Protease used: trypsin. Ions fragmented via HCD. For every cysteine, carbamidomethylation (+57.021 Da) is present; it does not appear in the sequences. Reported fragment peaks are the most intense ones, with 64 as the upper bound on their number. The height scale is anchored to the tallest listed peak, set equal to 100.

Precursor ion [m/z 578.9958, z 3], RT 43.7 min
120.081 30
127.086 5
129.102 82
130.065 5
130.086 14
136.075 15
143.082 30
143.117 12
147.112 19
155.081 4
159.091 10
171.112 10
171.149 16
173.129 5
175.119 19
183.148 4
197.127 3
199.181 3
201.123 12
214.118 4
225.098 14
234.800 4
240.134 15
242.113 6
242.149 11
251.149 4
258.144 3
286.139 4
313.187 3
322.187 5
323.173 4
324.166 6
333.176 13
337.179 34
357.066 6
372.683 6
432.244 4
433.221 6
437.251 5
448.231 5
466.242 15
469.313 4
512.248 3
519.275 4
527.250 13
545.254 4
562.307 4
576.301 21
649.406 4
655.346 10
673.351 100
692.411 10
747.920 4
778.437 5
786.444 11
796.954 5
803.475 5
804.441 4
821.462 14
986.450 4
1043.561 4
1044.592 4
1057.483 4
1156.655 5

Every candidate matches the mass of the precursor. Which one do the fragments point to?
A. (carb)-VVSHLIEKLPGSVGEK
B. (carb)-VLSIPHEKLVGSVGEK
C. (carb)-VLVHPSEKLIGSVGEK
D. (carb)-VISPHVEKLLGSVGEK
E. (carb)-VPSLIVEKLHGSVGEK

A, i.e. (carb)-VVSHLIEKLPGSVGEK. Matched fragment ions of the b and y series: 16 for A, 7 for B, 7 for C, 7 for D and 8 for E.

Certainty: very high, 99%
Peak assignments: {"int. PG-CO": 127.086, "y1-H2O": 129.102, "y1-NH3": 130.086, "b1": 143.082, "y1": 147.112, "int. PG": 155.081, "int. SH": 225.098, "int. PGS": 242.113, "b2": 242.149, "int. HL": 251.149, "y2-H2O": 258.144, "int. VGE": 286.139, "int. VSH": 324.166, "y3": 333.176, "y7^2": 337.179, "y4": 432.244, "int. VSHL": 437.251, "b4-H2O": 448.231, "b4": 466.242, "y5": 519.275, "y6": 576.301, "y7-H2O": 655.346, "y7": 673.351, "b6": 692.411, "y8": 786.444, "y15^2": 796.954, "b7": 821.462, "y10": 1043.561, "y11": 1156.655}